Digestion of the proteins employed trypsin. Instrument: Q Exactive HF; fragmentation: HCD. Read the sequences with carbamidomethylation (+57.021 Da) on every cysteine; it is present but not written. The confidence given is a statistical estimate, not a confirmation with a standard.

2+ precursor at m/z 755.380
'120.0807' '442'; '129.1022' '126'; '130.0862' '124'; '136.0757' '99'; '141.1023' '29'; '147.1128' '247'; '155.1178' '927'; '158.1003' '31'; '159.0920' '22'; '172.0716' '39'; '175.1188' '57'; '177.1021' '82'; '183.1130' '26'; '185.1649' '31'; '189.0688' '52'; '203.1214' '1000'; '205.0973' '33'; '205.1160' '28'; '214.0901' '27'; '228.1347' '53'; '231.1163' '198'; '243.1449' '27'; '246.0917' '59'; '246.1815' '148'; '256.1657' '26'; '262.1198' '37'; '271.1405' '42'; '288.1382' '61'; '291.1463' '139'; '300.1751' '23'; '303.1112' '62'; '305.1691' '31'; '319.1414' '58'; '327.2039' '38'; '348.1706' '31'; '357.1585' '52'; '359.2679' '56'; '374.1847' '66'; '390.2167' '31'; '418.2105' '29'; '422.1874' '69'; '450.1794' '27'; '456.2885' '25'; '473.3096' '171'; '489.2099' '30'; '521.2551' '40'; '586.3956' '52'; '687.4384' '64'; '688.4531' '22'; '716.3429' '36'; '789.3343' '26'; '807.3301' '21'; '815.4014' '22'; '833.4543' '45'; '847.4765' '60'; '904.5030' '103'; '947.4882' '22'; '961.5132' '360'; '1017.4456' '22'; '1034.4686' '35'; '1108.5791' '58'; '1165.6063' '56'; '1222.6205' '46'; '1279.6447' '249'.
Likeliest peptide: VMGGGFGGCTINLVK (99%)
Modifications: only the fixed ones
Molecular formula: C65H108N18O19S2
Calculated mass: 1508.7480 Da
Intensity explained: 66%
Cleavages seen: 13 of 14
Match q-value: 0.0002
Neutral mass: 1508.745 Da
Peaks accounted for: {"a2": 203.1214, "imm(F)": 120.0807, "y9": 961.5132, "y13": 1279.6447, "y1": 147.1128, "b2": 231.1163, "y4": 473.3096, "y2": 246.1815, "y1-H2O": 129.1022, "y1-NH3": 130.0862, "y8": 904.5030, "int GF-CO": 177.1021, "y6": 687.4384, "int MGGG": 303.1112, "b3": 288.1382, "y7": 847.4765, "int MGG": 246.0917, "y10": 1108.5791, "int GGGF": 319.1414, "y11": 1165.6063, "y3": 359.2679, "int IN": 228.1347, "y5": 586.3956, "int MG": 189.0688, "y12": 1222.6205, "int GGG": 172.0716, "int NLV": 327.2039, "int GGF": 262.1198, "int GF": 205.0973, "int CTIN": 489.2099, "y4-NH3": 456.2885}